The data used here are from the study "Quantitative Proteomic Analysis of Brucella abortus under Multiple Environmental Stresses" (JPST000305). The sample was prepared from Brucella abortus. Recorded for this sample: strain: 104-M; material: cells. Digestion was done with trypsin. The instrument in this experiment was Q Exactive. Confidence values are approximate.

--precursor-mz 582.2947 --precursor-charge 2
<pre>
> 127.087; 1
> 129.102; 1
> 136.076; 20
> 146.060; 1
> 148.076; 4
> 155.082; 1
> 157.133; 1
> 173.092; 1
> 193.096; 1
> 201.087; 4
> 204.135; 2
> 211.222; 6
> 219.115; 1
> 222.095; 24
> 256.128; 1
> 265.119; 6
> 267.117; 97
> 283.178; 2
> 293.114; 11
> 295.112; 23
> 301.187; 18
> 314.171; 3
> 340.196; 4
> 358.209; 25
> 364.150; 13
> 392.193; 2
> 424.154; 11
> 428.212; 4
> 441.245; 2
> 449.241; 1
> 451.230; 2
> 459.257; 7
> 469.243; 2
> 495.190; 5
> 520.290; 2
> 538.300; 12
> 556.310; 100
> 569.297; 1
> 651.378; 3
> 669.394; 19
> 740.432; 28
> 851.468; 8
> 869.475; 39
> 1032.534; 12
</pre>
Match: MYEALPTGPGK - confident
Modifications: none
Formula: C52H82N12O16S
Calculated monoisotopic mass: 1162.5692 Da
Precursor mass error: +4.8 ppm
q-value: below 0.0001
Protein match: Superoxide dismutase [Cu-Zn] (sodC, P15453)
Measured neutral mass: 1162.575 Da
Explained peaks:
556.310,y6
267.117,a2
869.475,y9
740.432,y8
358.209,y4
295.112,b2
136.076,imm Y
669.394,y7
301.187,y3
364.150,int YEA
538.300,y6-H2O
1032.534,y10
424.154,b3
293.114,int YE
851.468,y9-H2O
459.257,y5
265.119,int YE-CO
495.190,b4
201.087,int EA
340.196,y4-H2O
314.171,int EAL
651.378,y7-H2O
441.245,y5-H2O
283.178,y3-H2O
204.135,y2
155.082,int GP
256.128,int PTG
129.102,y1-H2O
127.087,int GP-CO
173.092,int EA-CO